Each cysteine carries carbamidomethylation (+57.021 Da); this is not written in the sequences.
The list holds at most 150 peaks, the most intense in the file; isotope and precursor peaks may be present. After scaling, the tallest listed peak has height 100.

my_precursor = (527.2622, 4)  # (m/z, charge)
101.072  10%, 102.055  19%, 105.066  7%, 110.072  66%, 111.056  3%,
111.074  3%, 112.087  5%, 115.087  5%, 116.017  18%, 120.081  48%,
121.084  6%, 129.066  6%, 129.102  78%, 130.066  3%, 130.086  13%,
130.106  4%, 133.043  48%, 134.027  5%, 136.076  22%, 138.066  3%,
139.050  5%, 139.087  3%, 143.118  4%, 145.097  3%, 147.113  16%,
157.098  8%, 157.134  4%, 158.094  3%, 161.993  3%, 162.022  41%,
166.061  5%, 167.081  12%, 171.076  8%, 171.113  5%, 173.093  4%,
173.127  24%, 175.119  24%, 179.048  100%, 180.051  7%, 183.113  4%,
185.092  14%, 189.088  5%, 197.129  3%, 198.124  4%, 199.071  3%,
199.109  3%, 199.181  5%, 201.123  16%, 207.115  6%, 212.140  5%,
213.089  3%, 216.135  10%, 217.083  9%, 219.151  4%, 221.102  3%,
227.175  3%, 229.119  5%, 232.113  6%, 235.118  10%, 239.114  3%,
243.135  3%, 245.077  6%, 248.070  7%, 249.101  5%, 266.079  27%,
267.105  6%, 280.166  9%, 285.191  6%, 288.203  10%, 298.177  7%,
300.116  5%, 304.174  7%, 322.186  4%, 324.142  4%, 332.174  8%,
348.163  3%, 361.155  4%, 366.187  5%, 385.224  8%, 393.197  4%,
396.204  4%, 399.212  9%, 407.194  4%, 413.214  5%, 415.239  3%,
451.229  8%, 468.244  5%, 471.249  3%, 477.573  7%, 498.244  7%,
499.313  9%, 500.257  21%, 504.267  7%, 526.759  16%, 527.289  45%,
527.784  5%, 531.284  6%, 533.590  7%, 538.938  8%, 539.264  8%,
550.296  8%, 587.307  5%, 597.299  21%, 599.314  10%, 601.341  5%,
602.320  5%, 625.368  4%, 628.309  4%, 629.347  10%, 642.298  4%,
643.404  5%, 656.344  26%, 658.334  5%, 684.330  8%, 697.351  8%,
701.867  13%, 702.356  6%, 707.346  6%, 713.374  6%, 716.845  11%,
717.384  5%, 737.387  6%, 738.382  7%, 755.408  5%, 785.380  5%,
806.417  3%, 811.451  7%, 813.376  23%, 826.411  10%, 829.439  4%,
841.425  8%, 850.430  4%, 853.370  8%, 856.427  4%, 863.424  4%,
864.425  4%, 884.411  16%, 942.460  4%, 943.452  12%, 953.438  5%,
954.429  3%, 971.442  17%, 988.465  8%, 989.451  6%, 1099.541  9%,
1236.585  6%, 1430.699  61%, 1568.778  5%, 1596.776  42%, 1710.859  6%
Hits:
* VERPDSEASKPPHPSLLSC - firm
Molecular formula: C89H144N26O31S | Monoisotopic mass: 2105.0212 Da | Matched intensity: 38% | Bonds covered: 13 of 18 | Source protein: ATPase family AAA domain-containing protein 3A (Atad3a, Q3KRE0) | Residues: 573-591 | Order not fixed by the main ion series: V1-E2, P4-D5, P11-H13, P14-S15
Interpreted peaks: 179.048: y(1); 266.079: y(2); 229.119: b(2); 385.224: b(3); 597.299: b(5); 684.330: b(6); 813.376: b(7); 407.194: b(7) 2+; 884.411: b(8); 971.442: b(9); 1099.541: b(10); 1430.699: b(13); 477.573: b(13) 3+; 538.938: b(15) 3+; 864.425: b(16) 2+; 248.070: y(2)-H2O; 361.155: y(3)-H2O; 658.334: y(6)-H2O; 953.438: b(9)-H2O; 954.429: b(9)-NH3; 707.346: b(13)-NH3 2+; 1596.776: b(15)-H2O; 1710.859: b(16)-NH3; 201.123: a(2); 785.380: a(7); 943.452: a(9); 280.166: internal PSL-H2O; 298.177: internal PSL; 332.174: internal PPH; 102.055: E immonium; 110.072: H immonium; 112.087: R-NH3 immonium; 133.043: C(cam) immonium; 111.074: H immonium M+1; 180.051: y(1) M+1

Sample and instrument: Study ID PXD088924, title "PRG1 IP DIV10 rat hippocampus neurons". The sample was sourced from Rattus norvegicus. Sample details: material: primary hippocampal neurons, immunoprecipitate; time: 10 days in vitro. The proteins underwent trypsin digestion. Mass spectrometer used: Q Exactive HF-X. The peak lists were processed by MaxQuant, which moves fragments of known charge to their 1+ m/z.